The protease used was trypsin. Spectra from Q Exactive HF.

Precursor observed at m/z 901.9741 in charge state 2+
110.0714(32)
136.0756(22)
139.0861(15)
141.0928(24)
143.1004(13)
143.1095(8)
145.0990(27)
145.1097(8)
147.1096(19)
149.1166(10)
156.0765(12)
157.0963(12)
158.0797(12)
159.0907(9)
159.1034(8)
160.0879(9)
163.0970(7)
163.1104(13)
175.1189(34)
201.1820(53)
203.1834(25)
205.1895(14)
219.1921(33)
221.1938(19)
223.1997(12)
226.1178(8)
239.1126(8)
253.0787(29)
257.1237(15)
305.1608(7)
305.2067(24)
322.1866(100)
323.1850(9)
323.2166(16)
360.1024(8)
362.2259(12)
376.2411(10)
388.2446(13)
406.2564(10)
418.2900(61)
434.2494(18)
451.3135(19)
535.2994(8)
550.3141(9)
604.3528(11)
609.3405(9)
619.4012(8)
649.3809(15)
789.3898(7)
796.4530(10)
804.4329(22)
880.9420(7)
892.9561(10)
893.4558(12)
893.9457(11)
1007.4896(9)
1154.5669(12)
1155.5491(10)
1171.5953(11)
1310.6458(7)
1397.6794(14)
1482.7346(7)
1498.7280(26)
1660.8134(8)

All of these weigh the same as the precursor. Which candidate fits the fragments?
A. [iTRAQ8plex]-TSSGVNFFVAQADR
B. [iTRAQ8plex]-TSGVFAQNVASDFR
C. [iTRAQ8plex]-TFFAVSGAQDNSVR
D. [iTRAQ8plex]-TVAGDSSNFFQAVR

Choice B, [iTRAQ8plex]-TSGVFAQNVASDFR.

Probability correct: 99%
Interpreted peaks: y(1) 175.1189, y(2)-17 305.1608, y(2) 322.1866, b(1) 406.2564, b(3) 550.3141, b(4) 649.3809, b(5) 796.4530, precursor-18^2+ 892.9561, precursor-17^2+ 893.4558, y(9) 1007.4896, y(10) 1154.5669, y(12) 1310.6458, y(13) 1397.6794